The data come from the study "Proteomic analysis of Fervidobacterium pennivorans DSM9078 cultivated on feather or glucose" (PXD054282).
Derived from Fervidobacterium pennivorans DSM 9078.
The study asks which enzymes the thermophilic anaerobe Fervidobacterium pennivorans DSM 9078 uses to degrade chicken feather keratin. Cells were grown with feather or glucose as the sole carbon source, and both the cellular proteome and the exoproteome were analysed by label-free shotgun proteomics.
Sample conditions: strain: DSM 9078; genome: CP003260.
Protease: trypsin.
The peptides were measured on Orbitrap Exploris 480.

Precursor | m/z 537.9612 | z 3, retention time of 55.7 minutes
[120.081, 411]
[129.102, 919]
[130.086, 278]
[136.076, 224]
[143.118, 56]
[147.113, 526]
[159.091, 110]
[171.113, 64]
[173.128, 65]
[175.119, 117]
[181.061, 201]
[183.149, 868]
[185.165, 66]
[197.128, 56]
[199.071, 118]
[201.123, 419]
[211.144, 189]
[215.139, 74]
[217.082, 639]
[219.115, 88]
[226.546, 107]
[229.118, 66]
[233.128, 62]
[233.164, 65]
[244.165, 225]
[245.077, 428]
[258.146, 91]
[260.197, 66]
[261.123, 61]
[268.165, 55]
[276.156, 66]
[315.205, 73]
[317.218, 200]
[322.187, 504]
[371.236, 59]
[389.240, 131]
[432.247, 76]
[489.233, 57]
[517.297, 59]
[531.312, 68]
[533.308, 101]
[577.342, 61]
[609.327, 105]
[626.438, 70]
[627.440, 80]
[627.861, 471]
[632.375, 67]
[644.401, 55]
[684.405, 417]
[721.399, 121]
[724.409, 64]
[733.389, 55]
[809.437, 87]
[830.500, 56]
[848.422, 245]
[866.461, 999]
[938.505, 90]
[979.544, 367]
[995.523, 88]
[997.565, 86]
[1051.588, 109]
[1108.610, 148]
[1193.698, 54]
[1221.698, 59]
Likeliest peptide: DEITRPQQLVDGIK (near certain)
Mods: none | Calculated monoisotopic mass: 1610.8628 Da | Precursor mass error: -0.6 ppm | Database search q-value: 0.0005 | Protein's organism: Fervidobacterium pennivorans | Order not fixed by the main ion series: D1-E2, P6-Q8
Ion assignments: y1 +K 147.113, y2 +I 260.197, y3 +G 317.218, y4 +D 432.247, y5 +V 531.312, y6 +L 644.401, y9 +PQQ 997.565, y10^2 +R 577.342, y11^2 +T 627.861, y12^2 +I 684.405, b2 +DE 245.077, b13^2 733.389, y1-H2O 129.102, y1-NH3 130.086, y9-H2O 979.544, a2 217.082